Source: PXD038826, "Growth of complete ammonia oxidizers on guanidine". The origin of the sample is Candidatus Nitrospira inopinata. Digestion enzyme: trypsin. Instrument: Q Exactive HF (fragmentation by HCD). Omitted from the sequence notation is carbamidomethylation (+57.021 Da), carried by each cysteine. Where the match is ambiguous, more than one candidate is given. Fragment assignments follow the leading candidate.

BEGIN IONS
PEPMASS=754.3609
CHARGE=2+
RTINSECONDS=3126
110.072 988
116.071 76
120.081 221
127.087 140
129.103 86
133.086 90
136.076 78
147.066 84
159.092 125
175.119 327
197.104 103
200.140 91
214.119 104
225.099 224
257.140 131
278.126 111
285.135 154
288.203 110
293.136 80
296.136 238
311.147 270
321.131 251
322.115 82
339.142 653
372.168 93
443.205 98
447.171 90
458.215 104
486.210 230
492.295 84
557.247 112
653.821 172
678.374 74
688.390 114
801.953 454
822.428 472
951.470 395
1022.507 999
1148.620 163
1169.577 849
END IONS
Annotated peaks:
110.072  Imm-H
120.081  Imm-F
159.092  Imm-W
175.119  y(1)
197.104  int SH-CO
225.099  int SH
257.140  int HF-CO
285.135  int HF
311.147  a(3)
321.131  b(3)-H2O
339.142  b(3)
372.168  int SHF
443.205  int SHFA
458.215  a(4)
486.210  b(4)
492.295  y(4)
557.247  b(5)
653.821  y(11)++
678.374  y(5)
822.428  y(7)
951.470  y(8)
1022.507  y(9)
1169.577  y(10)
Match: [Carbamyl]-ASHFAEGSWGIFR
Confidence: 85%
Runners-up: nothing close
Modifications: carbamylation on the N-terminus
Molecular formula: C69H94N20O19
Explained intensity: 76%
Bonds covered: 8 of 12
From protein: Plastocyanin-like domain-containing protein (NITINOP_0728, A0A0S4KMV8)
Position in protein: 1155-1167
Taxon: Candidatus Nitrospira